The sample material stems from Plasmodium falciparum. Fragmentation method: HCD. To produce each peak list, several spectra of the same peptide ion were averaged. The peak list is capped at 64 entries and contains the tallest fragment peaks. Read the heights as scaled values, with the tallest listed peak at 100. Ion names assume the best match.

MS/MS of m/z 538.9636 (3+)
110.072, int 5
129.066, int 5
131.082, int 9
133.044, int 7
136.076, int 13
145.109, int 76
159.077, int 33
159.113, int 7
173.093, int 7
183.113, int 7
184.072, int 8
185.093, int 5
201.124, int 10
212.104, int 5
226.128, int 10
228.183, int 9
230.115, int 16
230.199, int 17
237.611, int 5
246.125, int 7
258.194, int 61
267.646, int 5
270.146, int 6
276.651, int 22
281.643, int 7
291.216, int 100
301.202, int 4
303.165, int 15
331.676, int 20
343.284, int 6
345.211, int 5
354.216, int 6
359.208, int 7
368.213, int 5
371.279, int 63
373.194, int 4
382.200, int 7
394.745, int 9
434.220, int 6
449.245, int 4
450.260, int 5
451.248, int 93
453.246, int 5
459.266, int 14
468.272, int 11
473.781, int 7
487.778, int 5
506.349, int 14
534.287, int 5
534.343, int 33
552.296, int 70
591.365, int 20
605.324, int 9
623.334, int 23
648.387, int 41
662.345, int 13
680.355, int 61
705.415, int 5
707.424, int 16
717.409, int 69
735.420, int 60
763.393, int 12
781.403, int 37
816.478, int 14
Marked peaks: 129.066 -> internal GA; 131.082 -> internal TG-CO; 133.044 -> C(cam) immonium; 136.076 -> Y immonium; 145.109 -> tag ion; 159.077 -> internal TG; 173.093 -> internal AT; 183.113 -> internal VT-H2O; 201.124 -> internal VT; 212.104 -> internal TGA-H2O; 226.128 -> y2 2+; 230.115 -> internal TGA; 230.199 -> a1; 258.194 -> b1; 267.646 -> y3-H2O 2+; 276.651 -> y3 2+; 291.216 -> y1; 303.165 -> y4-H2O 2+; 331.676 -> y5-H2O 2+; 343.284 -> a2; 371.279 -> b2; 382.200 -> y6-H2O 2+; 434.220 -> y2-NH3; 451.248 -> y2; 506.349 -> a3; 534.287 -> y3-H2O; 534.343 -> b3; 552.296 -> y3; 591.365 -> b4; 605.324 -> y4-H2O; 623.334 -> y4; 648.387 -> b5; 662.345 -> y5-H2O; 680.355 -> y5; 707.424 -> a6; 717.409 -> b6-H2O; 735.420 -> b6; 763.393 -> y6-H2O; 781.403 -> y6; 816.478 -> b7-H2O
Top candidate: (+144.10)-IIYGGSVTGATC(+57.02)K(+144.10) - confident, 99%
Modifications: an iTRAQ 4-plex tag on the N-terminus, carbamidomethylation on C12 and an iTRAQ 4-plex tag on K13
Monoisotopic mass: 1613.8691 Da
Residues the ladder does not order: none